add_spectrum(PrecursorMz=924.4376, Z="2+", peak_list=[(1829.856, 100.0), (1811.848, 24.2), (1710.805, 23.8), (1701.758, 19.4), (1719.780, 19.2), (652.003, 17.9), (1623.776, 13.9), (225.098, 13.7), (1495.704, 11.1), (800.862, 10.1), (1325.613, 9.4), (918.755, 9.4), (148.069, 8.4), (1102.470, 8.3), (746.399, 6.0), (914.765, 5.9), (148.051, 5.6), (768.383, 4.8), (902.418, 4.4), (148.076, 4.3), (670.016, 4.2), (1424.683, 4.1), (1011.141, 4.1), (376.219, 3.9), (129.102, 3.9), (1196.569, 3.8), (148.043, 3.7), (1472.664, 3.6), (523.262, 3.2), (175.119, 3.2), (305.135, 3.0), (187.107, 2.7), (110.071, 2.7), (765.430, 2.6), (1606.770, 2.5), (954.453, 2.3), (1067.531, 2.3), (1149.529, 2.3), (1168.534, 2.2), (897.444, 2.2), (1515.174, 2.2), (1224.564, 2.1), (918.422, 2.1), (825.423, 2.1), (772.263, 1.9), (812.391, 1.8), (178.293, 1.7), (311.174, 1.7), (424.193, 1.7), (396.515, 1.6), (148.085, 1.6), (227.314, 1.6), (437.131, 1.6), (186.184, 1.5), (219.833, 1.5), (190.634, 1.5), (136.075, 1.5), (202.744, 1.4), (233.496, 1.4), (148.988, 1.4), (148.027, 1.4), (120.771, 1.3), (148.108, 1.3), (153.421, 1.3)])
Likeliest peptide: HSQAVEELADQLEQTK plus a sodium ion in place of a proton (+21.982 Da), site not determined
Chance of being right: 90%
Other contenders: none close
From protein: Myosin-9 (Myh9, Q8VDD5); Location: 1194-1209; Protein's organism: Mus musculus; Observed mass: 1846.861 Da
Annotation:
  110.071 H immonium
  129.102 y1-H2O+
  225.098 b2+
  376.219 y3+
  424.193 b4+
  523.262 b5+
  746.399 y6+
  800.862 b14++
  812.391 y14++
  954.453 y8+
  1067.531 y9+
  1102.470 b10+
  1196.569 y10+
  1325.613 y11+
  1424.683 y12+
  1472.664 b13+
  1495.704 y13+
  1606.770 y14-NH3+
  1623.776 y14+
  1701.758 b15+
  1710.805 y15+

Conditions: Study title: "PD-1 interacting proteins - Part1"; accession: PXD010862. The biological material was derived from Mus musculus. The study identifies proteins interacting with the coinhibitory receptor PD-1 in primary mouse CD4+ effector T cells by affinity purification of endogenously Twin-Strep-tagged PD-1 followed by mass spectrometry. Cells from PD-1-OST knock-in mice and from wild-type control mice were left unstimulated or treated with pervanadate for 2, 5 or 15 min, in three independent biological replicates. Recorded for this sample: material: CD4+ effector T cells; extract: Strep-Tactin affinity purification of PD-1 complexes. Protease: trypsin. Tandem mass spectra were obtained on Orbitrap Fusion Lumos. Fragment peaks have been charge-reduced to 1+ wherever their charge could be determined.